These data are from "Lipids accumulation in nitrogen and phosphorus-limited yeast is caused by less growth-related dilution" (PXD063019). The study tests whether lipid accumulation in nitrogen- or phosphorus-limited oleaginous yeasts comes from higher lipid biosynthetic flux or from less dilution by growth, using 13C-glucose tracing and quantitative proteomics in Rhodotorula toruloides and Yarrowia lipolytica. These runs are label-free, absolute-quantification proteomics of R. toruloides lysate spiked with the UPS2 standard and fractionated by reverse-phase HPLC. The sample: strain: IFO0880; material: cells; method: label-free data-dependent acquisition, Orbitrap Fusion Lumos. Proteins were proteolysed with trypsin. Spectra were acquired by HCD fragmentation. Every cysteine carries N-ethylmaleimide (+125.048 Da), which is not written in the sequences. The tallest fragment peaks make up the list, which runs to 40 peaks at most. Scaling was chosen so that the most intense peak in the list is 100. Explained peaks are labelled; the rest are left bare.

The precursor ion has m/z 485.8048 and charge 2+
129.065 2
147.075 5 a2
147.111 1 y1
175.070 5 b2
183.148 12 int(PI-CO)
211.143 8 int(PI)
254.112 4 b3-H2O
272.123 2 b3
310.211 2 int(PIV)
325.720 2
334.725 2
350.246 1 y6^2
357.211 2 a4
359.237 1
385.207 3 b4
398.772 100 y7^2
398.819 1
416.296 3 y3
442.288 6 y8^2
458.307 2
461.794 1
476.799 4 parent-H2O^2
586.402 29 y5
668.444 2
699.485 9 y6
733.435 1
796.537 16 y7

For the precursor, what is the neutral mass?
Neutral mass: 969.595 Da; formula: (m/z − 1.00728) × 2.

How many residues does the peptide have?
It contains 9 residues.

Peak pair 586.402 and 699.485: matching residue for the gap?
The match is leucine or isoleucine (L/I): gap 113.083, residue mass 113.084.

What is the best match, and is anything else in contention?
SSPIVALRK
Confidence: 99%

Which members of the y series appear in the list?
y1, y3, y5, y6, y7 and y8.

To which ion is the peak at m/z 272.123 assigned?
Ion: b3. m/z: 272.123. Corresponds to the first 3 residues (SSP), charge 1+.

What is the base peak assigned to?
At m/z 398.772 the ion is y7^2, which denotes the last 7 residues (PIVALRK), charge 2+.

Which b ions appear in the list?
b2, b3 and b4.